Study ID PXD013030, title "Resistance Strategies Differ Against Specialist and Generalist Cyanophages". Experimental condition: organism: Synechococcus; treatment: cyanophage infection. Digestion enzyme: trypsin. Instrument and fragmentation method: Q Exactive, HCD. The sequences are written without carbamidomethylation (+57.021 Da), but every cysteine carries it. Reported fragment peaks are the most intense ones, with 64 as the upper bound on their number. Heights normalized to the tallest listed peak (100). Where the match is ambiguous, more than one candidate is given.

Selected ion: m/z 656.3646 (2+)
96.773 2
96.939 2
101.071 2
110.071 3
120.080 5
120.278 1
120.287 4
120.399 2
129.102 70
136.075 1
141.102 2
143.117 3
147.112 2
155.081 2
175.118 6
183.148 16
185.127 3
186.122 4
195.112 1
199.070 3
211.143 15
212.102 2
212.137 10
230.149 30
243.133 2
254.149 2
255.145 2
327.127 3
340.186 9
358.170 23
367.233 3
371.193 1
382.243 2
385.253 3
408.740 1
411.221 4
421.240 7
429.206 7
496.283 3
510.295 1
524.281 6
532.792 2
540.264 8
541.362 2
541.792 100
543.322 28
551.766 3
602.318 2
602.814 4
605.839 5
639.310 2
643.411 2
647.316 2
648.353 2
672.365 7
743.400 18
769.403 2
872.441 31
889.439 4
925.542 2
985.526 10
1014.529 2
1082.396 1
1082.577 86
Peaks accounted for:
175.118,y1 +R
543.322,y5
672.365,y6 +E
743.400,y7 +A
872.441,y8 +E
985.526,y9 +L
1082.577,y10 +P
541.792,y10^2
605.839,y11^2 +K
230.149,b2 +TK
769.403,b7
532.792,y10-H2O^2
212.137,b2-H2O
155.081,int. PG
183.148,int. PL-CO
211.143,int. PL
243.133,int. LE
340.186,int. PLE
411.221,int. PLEA
540.264,int. PLEAE
Call: TKPLEAEPGTIR
Posterior probability: 99%
Mods: none; Error: -3.6 ppm; Matched intensity: 66%; Cleavages seen: 8 of 11; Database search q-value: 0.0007; Measured neutral mass: 1310.715 Da; Peptide ends: one end was not made by the enzyme; Order taken from the database: P8-I11